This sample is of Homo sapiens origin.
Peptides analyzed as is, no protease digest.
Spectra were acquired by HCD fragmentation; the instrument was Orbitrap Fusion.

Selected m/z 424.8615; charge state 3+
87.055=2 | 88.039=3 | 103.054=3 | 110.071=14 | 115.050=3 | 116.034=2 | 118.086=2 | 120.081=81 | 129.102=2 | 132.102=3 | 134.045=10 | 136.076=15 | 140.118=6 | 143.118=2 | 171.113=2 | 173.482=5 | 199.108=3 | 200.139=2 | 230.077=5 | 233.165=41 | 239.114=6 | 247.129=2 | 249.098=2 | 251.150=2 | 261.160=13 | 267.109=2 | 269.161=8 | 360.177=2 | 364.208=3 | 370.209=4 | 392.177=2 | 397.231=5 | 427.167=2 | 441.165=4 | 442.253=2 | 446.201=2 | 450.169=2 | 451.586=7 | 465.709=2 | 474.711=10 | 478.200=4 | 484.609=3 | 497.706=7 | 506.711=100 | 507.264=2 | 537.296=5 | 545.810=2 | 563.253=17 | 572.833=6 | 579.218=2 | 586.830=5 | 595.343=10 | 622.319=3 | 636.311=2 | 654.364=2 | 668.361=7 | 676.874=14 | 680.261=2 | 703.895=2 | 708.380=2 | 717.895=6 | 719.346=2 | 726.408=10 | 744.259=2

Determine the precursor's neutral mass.
From (m/z − 1.00728) × 3 we get 1271.563 Da.

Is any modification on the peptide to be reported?
Yes, the peptide has oxidation on M6.

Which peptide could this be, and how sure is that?
FLGGDM[+15.9949]EHTHL (confidence 99%)

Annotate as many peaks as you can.
87.06 internal GG-CO; 88.04 imm(D); 110.07 imm(H); 115.05 internal GG; 120.08 imm(F); 132.10 y1; 143.12 internal LG-CO; 171.11 internal LG; 230.08 internal GGD; 233.17 a2; 239.11 internal HT; 249.10 internal EH-H2O; 251.15 y2-H2O; 261.16 b2; 267.11 internal EH; 269.16 y2; 360.18 y6-CH4SO^2+; 370.21 y3; 392.18 y6^2+; 446.20 y8-CH4SO^2+; 474.71 y9-CH4SO^2+; 478.20 y8^2+; 497.71 y9-H2O^2+; 506.71 y9^2+; 507.26 y4; 563.25 y10^2+; 636.31 y5; 719.35 y6-CH4SO

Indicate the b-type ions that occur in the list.
b2.

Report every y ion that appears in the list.
y1, y2, y3, y4, y5, y6, y8, y9 and y10.

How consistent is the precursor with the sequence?
Calculated m/z: 424.8608; error: +1.7 ppm.